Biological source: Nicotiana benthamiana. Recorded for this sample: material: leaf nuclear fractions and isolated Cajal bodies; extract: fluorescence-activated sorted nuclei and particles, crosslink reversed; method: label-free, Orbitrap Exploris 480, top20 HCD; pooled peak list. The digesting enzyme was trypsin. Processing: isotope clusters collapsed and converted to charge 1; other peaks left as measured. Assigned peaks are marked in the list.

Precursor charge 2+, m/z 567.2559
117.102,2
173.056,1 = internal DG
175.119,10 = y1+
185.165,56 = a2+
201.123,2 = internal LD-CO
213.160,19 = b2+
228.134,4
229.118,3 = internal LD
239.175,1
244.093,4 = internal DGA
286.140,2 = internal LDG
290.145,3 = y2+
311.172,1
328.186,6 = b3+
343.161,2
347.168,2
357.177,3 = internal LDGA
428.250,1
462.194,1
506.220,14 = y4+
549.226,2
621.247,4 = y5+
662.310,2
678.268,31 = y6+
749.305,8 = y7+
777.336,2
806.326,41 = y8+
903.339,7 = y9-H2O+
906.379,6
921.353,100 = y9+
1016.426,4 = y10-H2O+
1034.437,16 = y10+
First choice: VLDGAGDSEDR
Conf.: 99%
Could also be: nothing close
Modifications: none | Molecular formula: C44H72N14O21 | Backbone bonds with an ion: 9 of 10 | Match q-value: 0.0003 | Precursor neutral mass: 1132.497 Da | Order taken from the database: S8-E9